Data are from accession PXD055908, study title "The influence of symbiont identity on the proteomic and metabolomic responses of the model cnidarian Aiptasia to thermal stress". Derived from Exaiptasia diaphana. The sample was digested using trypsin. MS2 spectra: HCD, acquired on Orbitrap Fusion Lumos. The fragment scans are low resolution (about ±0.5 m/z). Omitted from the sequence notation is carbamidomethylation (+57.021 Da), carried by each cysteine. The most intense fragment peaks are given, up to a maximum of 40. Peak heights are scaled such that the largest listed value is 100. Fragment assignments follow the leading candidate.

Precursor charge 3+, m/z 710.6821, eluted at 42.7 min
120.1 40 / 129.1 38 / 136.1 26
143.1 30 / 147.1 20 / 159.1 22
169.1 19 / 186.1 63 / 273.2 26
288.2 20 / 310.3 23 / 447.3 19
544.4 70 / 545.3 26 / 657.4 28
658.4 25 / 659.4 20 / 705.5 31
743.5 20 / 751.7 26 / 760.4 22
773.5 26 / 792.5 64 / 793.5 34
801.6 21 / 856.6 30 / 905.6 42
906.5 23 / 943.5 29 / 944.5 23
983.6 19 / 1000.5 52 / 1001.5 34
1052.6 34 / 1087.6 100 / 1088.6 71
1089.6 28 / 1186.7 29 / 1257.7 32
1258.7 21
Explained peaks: y1 +K (147.1), y2 +Y (310.3), y3 +H (447.3), y4 +P (544.4), y5 +N (658.4), y6 +D (773.5), y8 +GL (943.5), y9 +G (1000.5), y10 +S (1087.6), y11 +V (1186.7), y12 +A (1257.7), b2 +AN (186.1), b8 (760.4), y1-H2O (129.1), b2-NH3 (169.1), b8-NH3 (743.5), b20-H2O^2 (983.6), imm. F (120.1), imm. Y (136.1), y4+i (545.3), y9+i (1001.5), y10+i (1088.6), y12+i (1258.7)
Possible identities:
  ANANQGFGIAVSGGLDNPHYK: 0.99
Formula: C93H140N28O30; Error: -2.1 ppm; Intensity explained: 62%; Backbone bonds with an ion: 13 of 20; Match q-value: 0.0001; Organism: Exaiptasia diaphana; Order not shown by the fragments: A1-N2, A3-G8, G14-L15